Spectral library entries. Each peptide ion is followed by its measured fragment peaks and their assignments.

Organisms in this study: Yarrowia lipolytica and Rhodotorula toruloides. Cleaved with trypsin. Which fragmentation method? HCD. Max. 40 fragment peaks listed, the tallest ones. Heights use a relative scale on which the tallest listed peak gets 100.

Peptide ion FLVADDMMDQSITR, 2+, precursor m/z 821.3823
120.080	19	immonium F
142.501	3	?
143.117	4	int. VA-CO
153.509	2	?
171.113	4	int. VA
175.119	5	y1
178.317	5	?
185.165	2	int. LV-CO
213.159	3	int. LV
233.164	55	a2
233.192	2	?
261.160	73	b2
276.166	9	y2
284.199	2	int. LVA
286.139	4	int. VAD
302.098	3	int. ADD
360.228	19	b3
389.251	4	y3
401.168	3	int. VADD
431.266	3	b4
476.284	10	y4
546.289	2	b5
604.341	16	y5
641.777	2	y11²⁺
643.311	2	b6-H2O
661.318	2	b6
682.301	3	y12-H2O²⁺
691.307	7	y12²⁺
719.368	24	y6
792.354	3	b7
812.373	2	prec-H2O²⁺
850.407	28	y7
981.446	22	y8
1096.475	31	y9
1211.182	2	?
1211.499	57	y10
1212.487	3	?
1264.516	3	?
1282.537	100	y11
1381.605	48	y12
Certainty: 0.99

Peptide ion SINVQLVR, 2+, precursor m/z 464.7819
110.070	5	?
120.080	2	?
128.106	2	?
156.076	5	?
173.127	86	a2
173.144	2	?
175.118	7	y1
178.316	3	?
186.122	8	int. NV-CO
201.122	15	b2
214.117	3	int. NV
228.133	2	int. IN
274.186	5	y2
312.101	2	?
315.165	11	b3
342.178	2	int. NVQ
352.190	3	?
362.182	2	?
386.238	1	a4
387.271	7	y3
401.718	2	?
414.232	2	b4
453.220	2	?
455.258	1	int. INVQ
469.278	2	?
497.316	2	y4-H2O
498.302	3	y4-NH3
515.328	29	y4
532.273	2	?
566.306	2	?
580.315	1	?
581.313	2	?
614.397	21	y5
624.382	5	?
645.348	1	?
711.414	9	y6-NH3
728.440	100	y6
739.411	4	?
815.457	3	?
852.491	4	?
Certainty: 0.99

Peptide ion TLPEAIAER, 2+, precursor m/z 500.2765
110.070	20	?
129.101	8	?
136.075	6	?
147.112	2	?
148.217	6	?
148.229	2	?
175.118	6	y1
178.319	3	?
187.143	46	a2
193.096	6	?
199.107	9	int. PE-CO
199.179	4	?
215.138	9	b2
227.102	11	int. PE
241.081	5	?
252.108	3	?
298.139	5	int. PEA
324.178	3	?
375.197	4	y3
384.204	3	y7-H2O²⁺
393.210	100	y7²⁺
435.276	2	?
476.272	3	?
476.772	4	?
481.840	3	?
488.284	6	y4
491.757	3	?
493.912	3	?
516.222	2	?
559.320	28	y5
582.851	3	?
639.391	6	?
647.349	15	?
688.362	17	y6
696.309	3	?
714.318	4	?
785.414	66	y7
785.583	2	?
823.440	9	?
982.507	3	?
Certainty: 0.99

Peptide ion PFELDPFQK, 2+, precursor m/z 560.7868
120.080	10	immonium F
129.102	6	y1-H2O
130.086	3	y1-NH3
147.112	7	y1
183.149	2	?
217.133	69	a2
240.134	3	?
245.128	40	b2
249.123	2	int. FE-CO
257.161	6	y2-H2O
258.145	10	y2-NH3
275.171	11	y2
277.118	6	int. FE
373.187	12	int. PFQ
374.171	28	b3
391.198	2	?
422.240	5	y3
459.260	3	a4
487.255	7	b4
489.198	4	?
501.282	2	y4-H2O
502.266	5	y4-NH3
505.229	4	int. FELD
519.292	100	y4
551.781	2	prec-H2O²⁺
556.276	3	?
584.272	3	b5-H2O
602.282	39	b5
634.319	14	y5
699.335	4	b6
730.344	2	?
747.402	24	y6
846.401	6	b7
858.435	8	y7-H2O
876.444	65	y7
877.436	6	?
974.459	3	b8
1006.503	2	?
1018.560	3	?
1023.511	55	y8
Certainty: 0.99